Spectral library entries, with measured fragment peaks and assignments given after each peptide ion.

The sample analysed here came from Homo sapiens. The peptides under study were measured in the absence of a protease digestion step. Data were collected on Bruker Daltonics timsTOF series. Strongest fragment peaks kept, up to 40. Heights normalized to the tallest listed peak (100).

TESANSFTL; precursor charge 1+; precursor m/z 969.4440
951.432 ... 79 precursor-H2O
934.414 ... 39
840.385 ... 26
838.348 ... 45 b(8)
822.336 ... 24
820.340 ... 81 b(8)-H2O
803.316 ... 40
785.308 ... 22
739.358 ... 26 y(7)
737.311 ... 51 b(7)
721.292 ... 36
719.289 ... 84 b(7)-H2O
707.293 ... 22
702.274 ... 96
701.287 ... 39
691.303 ... 43
684.259 ... 36
674.269 ... 35
608.258 ... 30
605.251 ... 28
590.238 ... 100 b(6)
572.221 ... 55
566.236 ... 26
563.261 ... 49
560.219 ... 29
555.209 ... 26
554.213 ... 53
537.191 ... 41
510.265 ... 26
507.212 ... 24
503.206 ... 32 b(5)
489.196 ... 27
486.184 ... 43 b(5)-NH3
467.192 ... 22
459.195 ... 22
447.180 ... 31
432.174 ... 22
430.176 ... 30
426.163 ... 24
371.149 ... 34
Confidence in the match: good

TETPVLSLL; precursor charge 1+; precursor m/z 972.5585
954.531 ... 24 precursor-H2O
841.468 ... 43 b(8)
827.462 ... 9
823.445 ... 9 b(8)-H2O
805.440 ... 11
796.432 ... 10
728.377 ... 48 b(7)
725.393 ... 9
722.411 ... 12
710.366 ... 46 b(7)-H2O
692.364 ... 11
674.313 ... 10
642.358 ... 21
641.411 ... 100 y(6)
627.331 ... 11
623.340 ... 10 b(6)-H2O
613.346 ... 19
611.371 ... 18
609.327 ... 12
596.317 ... 24
594.364 ... 11
593.289 ... 9
554.252 ... 9
528.265 ... 17 b(5)
525.129 ... 11
514.243 ... 15
510.271 ... 27
500.265 ... 10 a(5)
498.278 ... 21
469.287 ... 10
412.249 ... 12
397.245 ... 18 internal PVLS
393.139 ... 9
385.168 ... 15
379.232 ... 29
332.145 ... 21 b(3)
328.140 ... 13
314.147 ... 9
310.208 ... 12 internal PVL
298.172 ... 18 internal TPV
Confidence in the match: firm

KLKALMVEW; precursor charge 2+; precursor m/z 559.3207
1117.654 ... 17
1100.624 ... 6
913.551 ... 100 b(8)
898.504 ... 5
895.539 ... 17 b(8)-H2O
885.556 ... 16 a(8)
876.458 ... 7 y(7)
868.531 ... 6
814.484 ... 10
798.467 ... 4
796.470 ... 9
784.506 ... 71 b(7)
782.503 ... 7
767.480 ... 14 b(7)-NH3
766.491 ... 7 b(7)-H2O
757.445 ... 6
756.513 ... 27 a(7)
739.522 ... 10
685.436 ... 56 b(6)
683.445 ... 8
672.372 ... 17
670.421 ... 5
667.421 ... 13 b(6)-H2O
665.429 ... 6
657.443 ... 4 a(6)
656.411 ... 9
654.466 ... 7
637.432 ... 4
609.441 ... 18
608.448 ... 5
554.400 ... 17 b(5)
552.326 ... 4
543.331 ... 17
538.313 ... 5
526.409 ... 5 a(5)
468.341 ... 4
457.271 ... 9 b(8)++
443.283 ... 5
441.311 ... 4 b(4)
316.123 ... 36 y(2)-H2O
Confidence in the match: firm

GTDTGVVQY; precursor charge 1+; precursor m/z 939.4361
921.417 ... 38 precursor-H2O
859.409 ... 100
808.333 ... 20
758.358 ... 33 b(8)
743.355 ... 19
740.360 ... 35 b(8)-H2O
728.316 ... 19
666.341 ... 19 y(6)
662.290 ... 22
659.298 ... 16
647.332 ... 16
644.280 ... 45
641.276 ... 22
630.304 ... 77 b(7)
628.215 ... 16
626.263 ... 39
624.252 ... 15
623.305 ... 15
612.293 ... 48 b(7)-H2O
602.312 ... 39 a(7)
584.297 ... 28
573.237 ... 27
545.248 ... 15
543.214 ... 20
531.233 ... 76 b(6)
513.230 ... 53 b(6)-H2O
503.238 ... 40 a(6)
495.214 ... 24
485.236 ... 15
477.194 ... 16
474.201 ... 28
472.235 ... 16
467.195 ... 20
456.180 ... 34
432.170 ... 15 b(5)
429.188 ... 22
409.204 ... 24 y(3)
373.166 ... 28 internal DTGV
345.170 ... 16
318.119 ... 16
Confidence in the match: firm

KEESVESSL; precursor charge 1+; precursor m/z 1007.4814
1010.315 ... 8
1009.622 ... 8
989.463 ... 48 precursor-H2O
972.447 ... 36
963.471 ... 16
948.431 ... 7
917.320 ... 15
894.406 ... 13
879.401 ... 6
876.385 ... 53 b(8)
859.373 ... 19
858.377 ... 8 b(8)-H2O
848.389 ... 13 a(8)
840.365 ... 11
789.354 ... 84 b(7)
771.339 ... 8 b(7)-H2O
761.358 ... 8 a(7)
750.344 ... 9 y(7)
730.304 ... 7
729.015 ... 8
717.160 ... 8
702.322 ... 100 b(6)
685.261 ... 9
684.318 ... 12 b(6)-H2O
674.328 ... 12 a(6)
657.281 ... 8
637.249 ... 8
617.170 ... 8
596.197 ... 7
573.280 ... 42 b(5)
555.271 ... 21 b(5)-H2O
555.104 ... 7
545.285 ... 34 a(5)
514.211 ... 9
474.209 ... 9 b(4)
465.218 ... 7
457.180 ... 7
445.193 ... 7 internal EESV
387.184 ... 16 b(3)
355.160 ... 6
Confidence in the match: firm